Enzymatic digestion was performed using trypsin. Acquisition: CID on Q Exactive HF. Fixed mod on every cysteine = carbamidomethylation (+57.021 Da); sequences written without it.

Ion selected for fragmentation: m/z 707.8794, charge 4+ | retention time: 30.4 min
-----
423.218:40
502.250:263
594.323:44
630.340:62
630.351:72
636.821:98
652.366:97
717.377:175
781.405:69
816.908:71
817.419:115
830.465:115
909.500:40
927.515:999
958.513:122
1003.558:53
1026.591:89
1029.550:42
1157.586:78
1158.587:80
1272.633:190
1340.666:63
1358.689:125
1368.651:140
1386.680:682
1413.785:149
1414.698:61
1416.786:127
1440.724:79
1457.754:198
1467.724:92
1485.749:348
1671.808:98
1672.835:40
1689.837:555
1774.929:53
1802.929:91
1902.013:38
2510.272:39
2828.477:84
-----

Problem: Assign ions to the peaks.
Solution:
y8: 927.515
b12: 1386.680
b15: 1689.837
b13: 1485.749
y4: 502.250
a13: 1457.754
b11: 1272.633
y6: 717.377
b12-H2O: 1368.651
a12: 1358.689
b8: 958.513
y7: 830.465
b15-H2O: 1671.808
b11 2+: 636.821
internal PLSKPE: 652.366
b13-H2O: 1467.724
b16: 1802.929
y9: 1026.591
b10: 1158.587
b14 2+: 816.908
y5: 630.340
a16: 1774.929
b5: 594.323
b9: 1029.550
y8-H2O: 909.500
b7 2+: 423.218
b15-NH3: 1672.835
b17: 1902.013

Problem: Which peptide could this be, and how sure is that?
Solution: TELHLNHLAENNVFGIVPLSKPEEK
Match confidence: almost certain, 99%
Next best: none found

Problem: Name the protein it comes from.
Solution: Unconventional myosin-XVIIIa (Myo18a, Q9JMH9), residues 611 to 635.

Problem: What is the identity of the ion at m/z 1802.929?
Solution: Peak at m/z 1802.929, assigned b16: the first 16 residues (TELHLNHLAENNVFGI), charge 1+.